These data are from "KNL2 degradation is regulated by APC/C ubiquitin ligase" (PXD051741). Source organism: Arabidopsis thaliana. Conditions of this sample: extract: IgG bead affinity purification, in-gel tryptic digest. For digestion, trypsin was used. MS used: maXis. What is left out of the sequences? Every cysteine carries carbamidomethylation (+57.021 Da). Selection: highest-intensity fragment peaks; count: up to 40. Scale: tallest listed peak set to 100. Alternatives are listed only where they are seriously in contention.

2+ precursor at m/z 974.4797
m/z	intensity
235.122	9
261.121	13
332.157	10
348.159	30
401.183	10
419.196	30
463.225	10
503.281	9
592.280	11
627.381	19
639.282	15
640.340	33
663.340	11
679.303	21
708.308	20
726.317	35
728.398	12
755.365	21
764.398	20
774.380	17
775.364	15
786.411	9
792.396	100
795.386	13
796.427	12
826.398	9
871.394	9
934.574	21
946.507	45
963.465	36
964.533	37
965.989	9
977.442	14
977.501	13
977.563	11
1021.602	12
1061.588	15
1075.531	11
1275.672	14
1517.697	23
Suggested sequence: AGDVDGASDVDGASILASLSK (prob. 60%); other (prob. 40%)
Observed mass: 1946.945 Da
Fragment annotation: y(11) at 1061.588, y(13) at 1275.672